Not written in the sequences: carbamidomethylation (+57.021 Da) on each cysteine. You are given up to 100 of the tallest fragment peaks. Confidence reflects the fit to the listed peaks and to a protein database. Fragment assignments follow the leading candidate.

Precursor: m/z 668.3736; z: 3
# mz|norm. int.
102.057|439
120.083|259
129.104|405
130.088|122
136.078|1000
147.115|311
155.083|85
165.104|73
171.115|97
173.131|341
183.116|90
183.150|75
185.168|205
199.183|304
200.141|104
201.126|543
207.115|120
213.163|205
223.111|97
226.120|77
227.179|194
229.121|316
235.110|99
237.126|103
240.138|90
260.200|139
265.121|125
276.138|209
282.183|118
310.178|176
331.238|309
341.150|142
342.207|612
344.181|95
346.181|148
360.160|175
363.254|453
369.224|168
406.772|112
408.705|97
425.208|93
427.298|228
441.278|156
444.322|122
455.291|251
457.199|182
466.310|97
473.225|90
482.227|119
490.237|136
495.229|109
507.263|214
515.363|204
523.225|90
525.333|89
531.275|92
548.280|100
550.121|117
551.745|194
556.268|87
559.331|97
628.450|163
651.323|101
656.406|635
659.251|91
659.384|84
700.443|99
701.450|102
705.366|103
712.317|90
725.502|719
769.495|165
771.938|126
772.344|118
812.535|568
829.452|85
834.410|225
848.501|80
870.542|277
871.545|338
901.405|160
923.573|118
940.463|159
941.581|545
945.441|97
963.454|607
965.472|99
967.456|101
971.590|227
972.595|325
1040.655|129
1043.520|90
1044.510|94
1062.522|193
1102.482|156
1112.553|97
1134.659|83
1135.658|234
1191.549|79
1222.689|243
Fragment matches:
ion	m/z
y1	147.12
y2	260.20
y3	331.24
y4	444.32
y5	515.36
y6	628.45
y7	725.50
y7^2+	363.25
y8	812.54
y8^2+	406.77
y9	941.58
y10	1040.66
b4	507.26
b6	705.37
b7	834.41
b8	963.45
b8^2+	482.23
b9	1062.52
y1-18	129.10
y1-17	130.09
y4-17	427.30
y9-18	923.57
b4-17	490.24
b6-18^2+	344.18
b7-18^2+	408.71
b8-18	945.44
b8-18^2+	473.23
b9-18	1044.51
internal-PLA	282.18
internal-PTEE	457.20
internal-PLALA	466.31
internal-PTEEV	556.27
imm(E)	102.06
imm(Y)	136.08
Candidate peptides:
1. KYSQPTEEVESPLALALK, probability 99%
Molecular formula: C90H147N21O30; Error: +18.3 ppm; Explained intensity: 44%; Bond coverage: 13 of 17; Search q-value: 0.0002; Protein match: DNA topoisomerase (RAK27_06545, A0AAW9JPC2); Location: 667-684; Taxon: Carnobacterium maltaromaticum; Neutral mass: 2002.099 Da
Likely interfering peptide: ISYTTLPEVALK (2+), giving b2 201.13, y6 656.41, y7 769.50, y8 870.54, y9 971.59, y10 1134.66

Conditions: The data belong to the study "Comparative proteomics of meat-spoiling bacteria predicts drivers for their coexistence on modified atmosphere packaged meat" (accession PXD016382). The sample: material: bacterial cells; medium: meat simulation medium; time: exponential growth phase. Proteolysis was carried out with trypsin. The instrument in this experiment was Q Exactive HF-X; ions were fragmented by HCD.